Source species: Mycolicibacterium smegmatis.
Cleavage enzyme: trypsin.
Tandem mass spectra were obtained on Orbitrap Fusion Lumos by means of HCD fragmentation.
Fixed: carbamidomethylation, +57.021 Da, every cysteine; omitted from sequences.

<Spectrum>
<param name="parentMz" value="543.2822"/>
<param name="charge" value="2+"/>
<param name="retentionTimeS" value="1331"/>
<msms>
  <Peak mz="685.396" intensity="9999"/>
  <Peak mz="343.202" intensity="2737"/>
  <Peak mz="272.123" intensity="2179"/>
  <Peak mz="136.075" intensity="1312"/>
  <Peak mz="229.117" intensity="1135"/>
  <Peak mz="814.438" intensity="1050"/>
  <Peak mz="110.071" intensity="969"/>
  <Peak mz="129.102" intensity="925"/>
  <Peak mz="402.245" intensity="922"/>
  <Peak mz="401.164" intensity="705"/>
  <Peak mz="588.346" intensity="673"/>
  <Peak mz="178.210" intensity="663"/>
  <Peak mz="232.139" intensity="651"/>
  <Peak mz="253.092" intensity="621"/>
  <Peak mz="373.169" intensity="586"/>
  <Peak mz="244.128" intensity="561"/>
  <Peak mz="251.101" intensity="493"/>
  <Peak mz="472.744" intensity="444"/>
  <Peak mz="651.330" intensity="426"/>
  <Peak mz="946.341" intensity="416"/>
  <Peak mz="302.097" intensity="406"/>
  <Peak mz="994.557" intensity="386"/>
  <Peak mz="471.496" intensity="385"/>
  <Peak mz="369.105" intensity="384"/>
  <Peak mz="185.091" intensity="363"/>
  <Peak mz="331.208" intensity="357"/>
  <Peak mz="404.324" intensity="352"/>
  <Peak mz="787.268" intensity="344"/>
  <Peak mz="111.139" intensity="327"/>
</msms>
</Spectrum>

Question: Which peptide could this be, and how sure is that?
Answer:
1. GDVEPSVAVGR | 99%

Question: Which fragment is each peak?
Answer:
mz,ion
232.139,y2
331.208,y3
402.245,y4
588.346,y6
685.396,y7
343.202,y7++
814.438,y8
272.123,b3
401.164,b4
244.128,a3
373.169,a4
185.091,int. PS
229.117,int. VE

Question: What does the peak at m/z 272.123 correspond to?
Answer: The ion at m/z 272.123 is b3, corresponding to the first 3 residues (GDV), charge 1+.

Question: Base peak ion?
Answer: It is y7 at m/z 685.396: the last 7 residues (PSVAVGR), charge 1+.